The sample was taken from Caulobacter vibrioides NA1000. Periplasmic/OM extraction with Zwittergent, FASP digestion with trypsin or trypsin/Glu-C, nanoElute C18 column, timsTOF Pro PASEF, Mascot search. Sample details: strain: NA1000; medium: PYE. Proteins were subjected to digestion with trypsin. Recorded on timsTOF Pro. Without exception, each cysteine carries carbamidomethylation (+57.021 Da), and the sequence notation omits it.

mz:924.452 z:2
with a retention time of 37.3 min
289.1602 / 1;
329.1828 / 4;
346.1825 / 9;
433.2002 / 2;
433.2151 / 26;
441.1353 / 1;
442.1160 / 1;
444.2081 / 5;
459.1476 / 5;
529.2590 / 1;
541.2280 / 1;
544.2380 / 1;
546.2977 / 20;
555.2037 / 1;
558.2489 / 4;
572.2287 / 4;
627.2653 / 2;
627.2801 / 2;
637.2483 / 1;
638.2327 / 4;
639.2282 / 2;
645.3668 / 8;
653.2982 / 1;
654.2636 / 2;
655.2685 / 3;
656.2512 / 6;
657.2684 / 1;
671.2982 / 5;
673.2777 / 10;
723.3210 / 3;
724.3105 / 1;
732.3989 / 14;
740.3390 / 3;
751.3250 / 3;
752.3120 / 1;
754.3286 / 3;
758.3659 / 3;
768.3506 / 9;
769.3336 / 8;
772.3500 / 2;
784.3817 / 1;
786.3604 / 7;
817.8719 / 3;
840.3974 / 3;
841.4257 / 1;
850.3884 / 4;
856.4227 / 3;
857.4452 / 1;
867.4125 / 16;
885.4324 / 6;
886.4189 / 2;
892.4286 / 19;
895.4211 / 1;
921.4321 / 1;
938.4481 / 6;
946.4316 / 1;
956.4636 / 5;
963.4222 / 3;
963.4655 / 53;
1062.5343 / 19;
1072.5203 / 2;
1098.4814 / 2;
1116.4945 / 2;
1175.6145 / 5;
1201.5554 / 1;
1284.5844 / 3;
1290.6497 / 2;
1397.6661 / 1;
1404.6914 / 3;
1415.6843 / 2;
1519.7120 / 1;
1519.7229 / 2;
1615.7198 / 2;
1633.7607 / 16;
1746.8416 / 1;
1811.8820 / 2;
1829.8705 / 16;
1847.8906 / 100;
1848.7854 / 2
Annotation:
mz,ion
289.1602,y2
329.1828,b3
346.1825,y3
433.2151,y4
444.2081,b4
459.1476,int(NDND)
541.2280,b5-NH3
546.2977,y5
558.2489,b5
645.3668,y6
655.2685,b6-H2O
656.2512,b6-NH3
673.2777,b6
732.3989,y7
758.3659,a7
768.3506,b7-H2O
769.3336,b7-NH3
786.3604,b7
867.4125,b8-H2O
885.4324,b8
892.4286,y8
938.4481,b9-H2O
946.4316,y9-NH3
956.4636,b9
963.4655,y9
1062.5343,y10
1098.4814,b10-H2O
1116.4945,b10
1175.6145,y11
1284.5844,b12-H2O
1290.6497,y12
1397.6661,b13-H2O
1404.6914,y13
1415.6843,b13
1519.7120,y14
1633.7607,y15
1746.8416,y16
1847.8906,precursor
Proposed sequence: TINDNDLVACSVLSGNR (0.99)
Molecular formula: C74H126N24O29S | Explained intensity: 81% | Taxon: Caulobacter vibrioides | Order not shown by the fragments: N16-R17